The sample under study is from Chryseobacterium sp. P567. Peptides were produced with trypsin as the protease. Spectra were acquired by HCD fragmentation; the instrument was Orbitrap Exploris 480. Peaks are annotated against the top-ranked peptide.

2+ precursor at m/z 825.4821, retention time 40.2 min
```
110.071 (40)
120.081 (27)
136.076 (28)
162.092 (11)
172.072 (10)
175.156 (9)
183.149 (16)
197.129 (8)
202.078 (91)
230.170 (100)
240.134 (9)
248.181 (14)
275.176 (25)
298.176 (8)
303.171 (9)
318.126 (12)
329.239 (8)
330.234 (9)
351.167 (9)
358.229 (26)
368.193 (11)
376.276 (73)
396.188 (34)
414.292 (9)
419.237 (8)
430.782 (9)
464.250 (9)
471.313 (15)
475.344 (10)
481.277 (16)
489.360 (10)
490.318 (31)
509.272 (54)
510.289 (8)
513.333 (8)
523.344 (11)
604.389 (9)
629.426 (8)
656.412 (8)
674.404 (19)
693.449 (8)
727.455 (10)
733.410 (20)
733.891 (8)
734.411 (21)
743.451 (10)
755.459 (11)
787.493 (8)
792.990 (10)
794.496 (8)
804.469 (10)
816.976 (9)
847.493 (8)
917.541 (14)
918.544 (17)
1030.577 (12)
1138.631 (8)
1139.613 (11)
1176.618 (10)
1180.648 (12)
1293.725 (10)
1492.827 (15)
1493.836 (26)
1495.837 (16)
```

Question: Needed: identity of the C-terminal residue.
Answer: Residue: lysine (K).

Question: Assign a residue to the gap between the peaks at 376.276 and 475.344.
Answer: With a residue mass of 99.068, valine (V) matches the gap of 99.068.

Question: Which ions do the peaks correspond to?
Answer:
| m/z | ion |
|---|---|
| 376.276 | y1 +K(+229.16) |
| 475.344 | y2 +V |
| 604.389 | y3 +E |
| 804.469 | y5 +AE |
| 358.229 | b1 +(+229.16)-Q |
| 471.313 | b2 +I |
| 733.410 | b4 +FD |
| 330.234 | a1 |
| 120.081 | imm(F) |
| 230.170 | intact tag |

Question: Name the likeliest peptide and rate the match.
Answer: (+229.16)-QIFDLAEEVK(+229.16)
Match probability: 0.99

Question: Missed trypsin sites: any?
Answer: The peptide contains none.

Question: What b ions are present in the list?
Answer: b1, b2 and b4.

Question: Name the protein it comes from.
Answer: DNA-directed RNA polymerase subunit beta (rpoB, A0A1Z3W4T4, Chryseobacterium indologenes), residues 222 to 231 (not unique: other genes encoding it, 1).

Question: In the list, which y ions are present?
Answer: y1, y2, y3 and y5.